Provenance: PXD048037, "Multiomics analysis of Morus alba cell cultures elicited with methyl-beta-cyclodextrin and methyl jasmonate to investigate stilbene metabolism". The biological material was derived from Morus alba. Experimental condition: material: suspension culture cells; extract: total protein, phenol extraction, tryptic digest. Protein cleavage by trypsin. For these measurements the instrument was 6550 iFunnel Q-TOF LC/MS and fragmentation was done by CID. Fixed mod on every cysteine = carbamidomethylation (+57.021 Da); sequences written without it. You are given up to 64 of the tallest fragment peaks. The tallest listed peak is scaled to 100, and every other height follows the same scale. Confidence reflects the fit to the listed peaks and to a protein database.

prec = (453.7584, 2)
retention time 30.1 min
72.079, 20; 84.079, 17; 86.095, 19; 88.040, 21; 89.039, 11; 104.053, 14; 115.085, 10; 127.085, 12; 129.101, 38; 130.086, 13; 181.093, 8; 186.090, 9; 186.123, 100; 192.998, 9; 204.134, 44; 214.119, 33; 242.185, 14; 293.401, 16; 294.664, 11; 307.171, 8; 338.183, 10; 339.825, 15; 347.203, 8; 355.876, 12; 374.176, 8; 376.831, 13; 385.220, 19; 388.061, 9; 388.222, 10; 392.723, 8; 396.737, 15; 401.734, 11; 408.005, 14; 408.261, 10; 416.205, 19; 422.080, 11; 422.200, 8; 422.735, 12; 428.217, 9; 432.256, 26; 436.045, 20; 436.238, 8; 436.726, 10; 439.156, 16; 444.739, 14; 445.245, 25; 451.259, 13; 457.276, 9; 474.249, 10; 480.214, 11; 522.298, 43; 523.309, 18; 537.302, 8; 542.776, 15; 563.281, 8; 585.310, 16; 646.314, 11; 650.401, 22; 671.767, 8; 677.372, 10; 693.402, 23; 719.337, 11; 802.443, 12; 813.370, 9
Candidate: NVK[Carbamyl]ALYR [90%]
Modifications: carbamylation on K3 | Molecular formula: C40H67N13O11 | Calculated mass: 905.5083 Da | Neutral mass: 905.502 Da
Peak annotations: 186.123 = a2, 522.298 = y4, 214.119 = b2, 445.245 = precursor-NH3++, 693.402 = y5, 72.079 = immonium V, 385.220 = b3, 86.095 = immonium L/I, 396.737 = y6++, 451.259 = y3, 338.183 = y2, 388.222 = y6-NH3++, 347.203 = y5++